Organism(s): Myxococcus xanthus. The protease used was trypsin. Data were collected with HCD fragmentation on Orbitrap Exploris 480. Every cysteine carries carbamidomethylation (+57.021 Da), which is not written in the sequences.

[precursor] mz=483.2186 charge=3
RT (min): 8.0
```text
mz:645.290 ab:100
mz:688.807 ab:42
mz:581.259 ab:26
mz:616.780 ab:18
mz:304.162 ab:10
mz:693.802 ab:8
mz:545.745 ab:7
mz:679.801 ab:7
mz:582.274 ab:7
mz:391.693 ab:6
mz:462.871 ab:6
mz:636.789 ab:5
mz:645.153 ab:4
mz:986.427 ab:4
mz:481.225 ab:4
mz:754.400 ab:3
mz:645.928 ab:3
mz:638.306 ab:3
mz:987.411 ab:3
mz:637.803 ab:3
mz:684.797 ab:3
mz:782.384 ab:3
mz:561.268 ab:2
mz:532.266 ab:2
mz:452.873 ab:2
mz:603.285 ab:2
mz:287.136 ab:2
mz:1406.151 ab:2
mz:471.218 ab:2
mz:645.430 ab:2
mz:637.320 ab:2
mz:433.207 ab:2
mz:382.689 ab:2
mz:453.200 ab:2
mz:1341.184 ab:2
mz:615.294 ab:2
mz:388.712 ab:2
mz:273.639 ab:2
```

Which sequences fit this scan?
ASGAAERDEQEER
Reliability: 99%

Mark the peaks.
b4 at 287.14, y2 at 304.16, y3 at 433.21, y7^2 at 481.23, y8^2 at 545.75, y4 at 561.27, y9^2 at 581.26, y10^2 at 616.78, y11^2 at 645.29, y12-18^2 at 679.80, y12^2 at 688.81

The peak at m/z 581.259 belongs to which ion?
You are looking at y9^2 at m/z 581.259, which corresponds to the last 9 residues (AERDEQEER), charge 2+.

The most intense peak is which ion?
At m/z 645.290: y11^2, corresponding to the last 11 residues (GAAERDEQEER), charge 2+.

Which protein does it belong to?
Small ribosomal subunit protein uS2 (rpsB, Q1D1H9), residues 233 to 245.

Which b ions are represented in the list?
b4.